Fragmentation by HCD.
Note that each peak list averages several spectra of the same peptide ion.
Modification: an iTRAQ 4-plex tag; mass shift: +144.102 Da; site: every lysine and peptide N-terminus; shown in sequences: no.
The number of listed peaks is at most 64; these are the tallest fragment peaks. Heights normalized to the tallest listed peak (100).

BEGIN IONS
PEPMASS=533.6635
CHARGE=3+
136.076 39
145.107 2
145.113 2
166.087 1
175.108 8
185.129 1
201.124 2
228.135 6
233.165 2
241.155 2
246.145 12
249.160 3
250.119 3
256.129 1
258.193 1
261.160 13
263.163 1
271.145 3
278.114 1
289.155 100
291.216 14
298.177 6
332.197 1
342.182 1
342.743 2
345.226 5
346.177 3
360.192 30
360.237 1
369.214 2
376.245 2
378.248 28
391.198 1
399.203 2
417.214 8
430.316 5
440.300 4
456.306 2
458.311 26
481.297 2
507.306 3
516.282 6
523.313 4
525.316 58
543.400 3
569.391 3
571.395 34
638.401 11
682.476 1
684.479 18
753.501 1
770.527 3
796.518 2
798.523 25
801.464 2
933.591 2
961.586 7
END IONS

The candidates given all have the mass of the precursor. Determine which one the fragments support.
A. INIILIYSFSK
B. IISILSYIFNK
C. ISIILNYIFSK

Candidate C, ISIILNYIFSK.

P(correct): 0.99
Marked peaks:
136.076  Imm-Y
145.107  intact tag
201.124  int SI
228.135  int LN
233.165  int IF-CO
250.119  int NY-CO
258.193  b1+
261.160  int IF
263.163  y3++
278.114  int NY
291.216  y1+
345.226  b2+
360.237  y2-H2O+
378.248  y2+
391.198  int LNY
430.316  a3+
440.300  b3-H2O+
458.311  b3+
507.306  y3-H2O+
525.316  y3+
543.400  a4+
571.395  b4+
638.401  y4+
684.479  b5+
770.527  a6+
798.523  b6+
801.464  y5+
933.591  a7+
961.586  b7+